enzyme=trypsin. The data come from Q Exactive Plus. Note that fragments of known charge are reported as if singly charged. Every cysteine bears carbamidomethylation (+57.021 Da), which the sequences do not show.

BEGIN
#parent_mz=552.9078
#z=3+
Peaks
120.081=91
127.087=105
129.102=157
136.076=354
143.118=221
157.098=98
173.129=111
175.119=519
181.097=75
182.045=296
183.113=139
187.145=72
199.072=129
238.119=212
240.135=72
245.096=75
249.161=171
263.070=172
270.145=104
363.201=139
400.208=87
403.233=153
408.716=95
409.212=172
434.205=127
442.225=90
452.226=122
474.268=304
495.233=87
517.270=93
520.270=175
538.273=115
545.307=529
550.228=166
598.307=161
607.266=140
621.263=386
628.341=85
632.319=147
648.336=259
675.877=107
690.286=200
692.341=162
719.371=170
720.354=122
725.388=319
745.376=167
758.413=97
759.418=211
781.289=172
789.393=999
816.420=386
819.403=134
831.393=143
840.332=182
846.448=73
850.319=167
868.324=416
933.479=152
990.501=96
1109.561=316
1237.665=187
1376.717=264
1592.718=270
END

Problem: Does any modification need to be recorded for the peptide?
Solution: Yes. On the peptide: oxidation on M9.

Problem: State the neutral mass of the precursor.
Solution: 1655.702 Da. Working: subtract the proton mass 1.00728 from the m/z, then multiply by 3.

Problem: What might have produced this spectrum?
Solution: YRDDACSPM(+15.99)AALDR
Probability correct: 0.99

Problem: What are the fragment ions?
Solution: y1 (175.12) | y3 (403.23) | y4 (474.27) | y5 (545.31) | y6 (692.34) | y7 (789.39) | b4 (550.23) | b5 (621.26) | b6 (781.29) | b7 (868.32) | y6-CH4SO (628.34) | b7-H2O (850.32) | a7 (840.33) | imm. Y (136.08)

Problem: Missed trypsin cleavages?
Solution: Cleavage did not occur after R2; the total is 1.

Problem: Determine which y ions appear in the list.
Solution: y1, y3, y4, y5, y6 and y7.